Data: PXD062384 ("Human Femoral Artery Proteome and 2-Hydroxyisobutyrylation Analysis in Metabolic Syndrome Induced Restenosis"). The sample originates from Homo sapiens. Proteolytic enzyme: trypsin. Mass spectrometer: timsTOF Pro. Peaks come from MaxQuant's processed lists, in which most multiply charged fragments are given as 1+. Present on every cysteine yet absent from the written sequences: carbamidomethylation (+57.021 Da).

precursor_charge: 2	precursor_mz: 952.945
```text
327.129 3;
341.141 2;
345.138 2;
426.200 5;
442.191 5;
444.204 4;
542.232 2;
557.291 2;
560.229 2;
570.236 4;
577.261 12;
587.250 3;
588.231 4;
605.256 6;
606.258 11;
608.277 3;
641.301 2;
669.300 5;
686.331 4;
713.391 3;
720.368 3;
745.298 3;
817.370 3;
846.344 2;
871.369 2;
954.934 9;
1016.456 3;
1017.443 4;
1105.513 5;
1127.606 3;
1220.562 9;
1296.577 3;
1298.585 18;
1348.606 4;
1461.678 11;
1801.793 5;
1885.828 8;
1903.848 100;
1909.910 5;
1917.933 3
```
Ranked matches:
  DQTVLEGGPCQLSCNVK, fairly high, 90%
Elemental formula: C77H129N23O29S2; Matched intensity: 23%; Cleavages seen: 7 of 16; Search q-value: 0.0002; Protein's organism: Homo sapiens
Ions assigned:
m/z 720.368: y6
m/z 1105.513: y9 +PCQ
m/z 1348.606: y12 +EGG
m/z 1461.678: y13 +L
m/z 345.138: b3 +DQT
m/z 444.204: b4 +V
m/z 557.291: b5 +L
m/z 686.331: b6 +E
m/z 1298.585: b12
m/z 327.129: b3-H2O
m/z 426.200: b4-H2O
m/z 669.300: b6-NH3